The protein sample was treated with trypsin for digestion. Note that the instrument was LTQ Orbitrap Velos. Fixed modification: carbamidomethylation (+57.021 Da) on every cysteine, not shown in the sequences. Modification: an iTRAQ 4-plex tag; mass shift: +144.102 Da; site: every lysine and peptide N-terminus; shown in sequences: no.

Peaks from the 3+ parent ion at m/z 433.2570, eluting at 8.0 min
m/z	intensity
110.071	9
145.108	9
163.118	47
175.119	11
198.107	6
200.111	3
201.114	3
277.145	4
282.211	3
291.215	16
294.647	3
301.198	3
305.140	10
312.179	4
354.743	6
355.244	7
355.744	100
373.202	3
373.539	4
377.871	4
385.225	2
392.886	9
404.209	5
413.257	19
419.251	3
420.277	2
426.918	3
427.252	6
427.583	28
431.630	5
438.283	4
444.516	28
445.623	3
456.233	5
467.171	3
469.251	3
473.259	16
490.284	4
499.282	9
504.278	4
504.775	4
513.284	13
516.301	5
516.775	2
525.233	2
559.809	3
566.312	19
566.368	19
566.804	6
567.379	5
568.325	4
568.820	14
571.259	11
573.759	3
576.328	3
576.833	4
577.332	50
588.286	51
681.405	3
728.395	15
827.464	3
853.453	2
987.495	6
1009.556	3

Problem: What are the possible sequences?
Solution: RGDDFKK
Probability correct: 98%
Alternative assignments: none

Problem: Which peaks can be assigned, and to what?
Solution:
291.215 → y1
282.211 → y2(2+)
355.744 → y3(2+)
413.257 → y4(2+)
499.282 → y6(2+)
473.259 → b3
588.286 → b4
294.647 → b4(2+)
504.278 → b6(2+)
456.233 → b3-NH3
571.259 → b4-NH3
427.252 → precursor-H2O(3+)
427.583 → precursor-NH3(3+)
145.108 → intact tag
504.775 → b6(2+) isotope

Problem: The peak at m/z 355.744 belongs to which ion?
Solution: Assignment for m/z 355.744: y3(2+), i.e. the last 3 residues (FKK), charge 2+.

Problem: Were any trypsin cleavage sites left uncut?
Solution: 2, located after R1 and K6.

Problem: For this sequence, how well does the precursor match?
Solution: m/z calculated: 433.2578. Resulting error: -1.8 ppm.

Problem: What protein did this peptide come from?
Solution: UBX domain-containing protein 4 (UBXN4, Q92575), residues 474 to 480.